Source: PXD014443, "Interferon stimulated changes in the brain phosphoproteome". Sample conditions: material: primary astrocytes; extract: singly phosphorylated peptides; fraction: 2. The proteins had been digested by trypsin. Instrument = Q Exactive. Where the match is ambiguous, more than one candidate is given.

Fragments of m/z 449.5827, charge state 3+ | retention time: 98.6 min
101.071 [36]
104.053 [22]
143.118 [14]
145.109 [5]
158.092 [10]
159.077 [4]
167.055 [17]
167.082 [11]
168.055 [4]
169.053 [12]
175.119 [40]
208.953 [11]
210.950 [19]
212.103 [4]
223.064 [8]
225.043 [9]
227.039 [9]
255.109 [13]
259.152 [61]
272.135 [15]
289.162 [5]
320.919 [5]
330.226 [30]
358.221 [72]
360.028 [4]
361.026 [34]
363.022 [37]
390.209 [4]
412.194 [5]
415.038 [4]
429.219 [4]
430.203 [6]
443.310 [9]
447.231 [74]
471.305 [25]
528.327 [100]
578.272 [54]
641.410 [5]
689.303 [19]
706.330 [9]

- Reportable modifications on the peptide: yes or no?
  Yes. Modification list: an iTRAQ 4-plex tag on the N-terminus.

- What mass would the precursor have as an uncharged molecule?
  Result 1345.726 Da; calc: (m/z − 1.00728) × 3.

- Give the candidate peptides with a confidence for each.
  - (+144.10)-NVIGLQMGTNR - high

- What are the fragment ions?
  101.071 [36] [Q immonium]
104.053 [22] [M immonium]
143.118 [14] [none]
145.109 [5] [whole tag]
158.092 [10] [y1-NH3]
159.077 [4] [int. GT]
167.055 [17] [none]
167.082 [11] [none]
168.055 [4] [none]
169.053 [12] [none]
175.119 [40] [y1]
208.953 [11] [none]
210.950 [19] [none]
212.103 [4] [none]
223.064 [8] [none]
225.043 [9] [none]
227.039 [9] [none]
255.109 [13] [none]
259.152 [61] [b1]
272.135 [15] [y2-NH3]
289.162 [5] [y2]
320.919 [5] [none]
330.226 [30] [a2]
358.221 [72] [b2]
360.028 [4] [none]
361.026 [34] [none]
363.022 [37] [none]
390.209 [4] [y3]
412.194 [5] [none]
415.038 [4] [none]
429.219 [4] [y4-H2O]
430.203 [6] [y4-NH3]
443.310 [9] [a3]
447.231 [74] [y4]
471.305 [25] [b3]
528.327 [100] [b4]
578.272 [54] [y5]
641.410 [5] [b5]
689.303 [19] [y6-NH3]
706.330 [9] [y6]